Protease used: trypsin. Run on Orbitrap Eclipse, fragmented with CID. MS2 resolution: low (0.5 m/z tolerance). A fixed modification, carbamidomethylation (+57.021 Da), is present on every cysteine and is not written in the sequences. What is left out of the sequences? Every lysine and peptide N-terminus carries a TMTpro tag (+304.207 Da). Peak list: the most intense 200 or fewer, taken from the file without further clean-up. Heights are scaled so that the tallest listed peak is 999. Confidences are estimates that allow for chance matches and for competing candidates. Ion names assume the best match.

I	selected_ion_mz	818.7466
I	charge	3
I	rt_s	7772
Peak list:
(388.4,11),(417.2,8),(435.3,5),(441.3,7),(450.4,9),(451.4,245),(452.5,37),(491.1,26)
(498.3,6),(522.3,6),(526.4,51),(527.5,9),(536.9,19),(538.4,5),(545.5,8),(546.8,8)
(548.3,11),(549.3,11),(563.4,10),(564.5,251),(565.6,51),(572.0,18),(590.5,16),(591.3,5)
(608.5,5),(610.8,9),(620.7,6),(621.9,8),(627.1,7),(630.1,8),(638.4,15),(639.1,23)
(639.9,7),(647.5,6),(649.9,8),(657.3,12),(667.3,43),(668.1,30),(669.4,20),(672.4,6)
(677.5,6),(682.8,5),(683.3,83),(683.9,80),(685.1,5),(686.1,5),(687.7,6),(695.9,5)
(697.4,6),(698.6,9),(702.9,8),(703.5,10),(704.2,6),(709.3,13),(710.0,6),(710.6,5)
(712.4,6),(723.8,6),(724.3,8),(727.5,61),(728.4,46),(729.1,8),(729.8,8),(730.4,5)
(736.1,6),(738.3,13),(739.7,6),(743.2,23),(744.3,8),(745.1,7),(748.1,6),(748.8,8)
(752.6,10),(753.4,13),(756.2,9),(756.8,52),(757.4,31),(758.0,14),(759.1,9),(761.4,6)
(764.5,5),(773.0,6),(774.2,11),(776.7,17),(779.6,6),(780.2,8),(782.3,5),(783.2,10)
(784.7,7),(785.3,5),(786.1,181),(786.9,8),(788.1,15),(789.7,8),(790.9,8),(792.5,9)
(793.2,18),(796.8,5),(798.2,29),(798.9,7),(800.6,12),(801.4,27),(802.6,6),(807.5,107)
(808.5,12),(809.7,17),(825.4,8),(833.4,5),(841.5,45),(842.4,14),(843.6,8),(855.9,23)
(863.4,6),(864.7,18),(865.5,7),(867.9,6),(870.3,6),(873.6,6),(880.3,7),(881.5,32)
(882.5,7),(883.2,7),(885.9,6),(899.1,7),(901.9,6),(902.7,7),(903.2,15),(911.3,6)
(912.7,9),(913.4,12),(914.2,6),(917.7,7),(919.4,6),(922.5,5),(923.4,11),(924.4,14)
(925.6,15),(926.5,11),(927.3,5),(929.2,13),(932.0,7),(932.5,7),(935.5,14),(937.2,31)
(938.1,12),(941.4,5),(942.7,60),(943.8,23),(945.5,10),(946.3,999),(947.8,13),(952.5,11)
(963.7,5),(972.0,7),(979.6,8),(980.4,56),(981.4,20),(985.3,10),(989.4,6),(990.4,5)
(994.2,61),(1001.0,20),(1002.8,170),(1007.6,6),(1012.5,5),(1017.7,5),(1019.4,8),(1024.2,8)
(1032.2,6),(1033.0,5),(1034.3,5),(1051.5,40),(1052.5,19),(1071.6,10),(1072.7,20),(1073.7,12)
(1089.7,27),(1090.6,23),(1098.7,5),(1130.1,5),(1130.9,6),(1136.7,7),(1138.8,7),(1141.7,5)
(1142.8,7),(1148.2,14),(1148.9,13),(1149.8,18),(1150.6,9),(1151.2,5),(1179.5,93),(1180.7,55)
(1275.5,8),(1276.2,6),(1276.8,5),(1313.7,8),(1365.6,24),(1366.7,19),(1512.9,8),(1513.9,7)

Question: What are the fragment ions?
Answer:
b13^2+	946.3
y2	564.5
y1	451.4
b14^2+	1002.8
b11^2+	807.5
b8	1179.5
b9^2+	683.3
y3	727.5
y5	942.7
b6	980.4
b8 isotope	1180.7
b10^2+	756.8
b7^2+	526.4
y2 isotope	565.6
y4	841.5
b7	1051.5
y1 isotope	452.5
b5	881.5
b13-18^2+	937.2
y6	1089.7
b9	1365.6
y6 isotope	1090.6
y5 isotope	943.8
b6 isotope	981.4
b7 isotope	1052.5
b9 isotope	1366.7
y4 isotope	842.4
b5 isotope	882.5

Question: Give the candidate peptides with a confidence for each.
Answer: DCGDEVAQWFTNYLK
Match probability: 99%

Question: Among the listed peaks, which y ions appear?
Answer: y1, y2, y3, y4, y5 and y6.

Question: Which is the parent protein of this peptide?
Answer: Mitochondrial amidoxime reducing component 2 (Mtarc2, Q922Q1), residues 159 to 173.